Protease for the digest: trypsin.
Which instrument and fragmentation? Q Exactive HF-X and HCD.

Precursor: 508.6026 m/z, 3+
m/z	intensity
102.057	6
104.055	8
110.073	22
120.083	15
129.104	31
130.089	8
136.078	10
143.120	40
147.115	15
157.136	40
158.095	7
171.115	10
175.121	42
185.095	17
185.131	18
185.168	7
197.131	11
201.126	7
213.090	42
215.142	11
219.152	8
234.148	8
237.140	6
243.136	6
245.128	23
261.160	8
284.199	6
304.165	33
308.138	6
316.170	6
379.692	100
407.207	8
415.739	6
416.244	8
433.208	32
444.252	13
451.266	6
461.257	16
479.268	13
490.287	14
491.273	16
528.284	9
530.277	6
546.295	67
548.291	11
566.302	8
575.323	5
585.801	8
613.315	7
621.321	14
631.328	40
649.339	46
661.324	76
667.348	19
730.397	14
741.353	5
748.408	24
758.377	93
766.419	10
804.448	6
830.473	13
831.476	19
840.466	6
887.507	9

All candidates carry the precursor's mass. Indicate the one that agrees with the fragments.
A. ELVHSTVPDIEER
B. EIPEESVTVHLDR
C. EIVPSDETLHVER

A, namely ELVHSTVPDIEER.

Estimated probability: 0.99
Interpreted peaks:
- 175.121: y1 +R
- 304.165: y2 +E
- 433.208: y3 +E
- 546.295: y4 +I
- 661.324: y5 +D
- 758.377: y6 +P
- 379.692: y6(2+)
- 243.136: b2 +EL
- 479.268: b4 +VH
- 566.302: b5 +S
- 667.348: b6 +T
- 766.419: b7 +V
- 158.095: y1-NH3
- 528.284: y4-H2O
- 741.353: y6-NH3
- 461.257: b4-H2O
- 548.291: b5-H2O
- 649.339: b6-H2O
- 748.408: b7-H2O
- 102.057: a1
- 215.142: a2
- 185.095: internal-PD-CO
- 197.131: internal-VP
- 201.126: internal-TV
- 213.090: internal-PD
- 237.140: internal-VH
- 110.073: Imm-H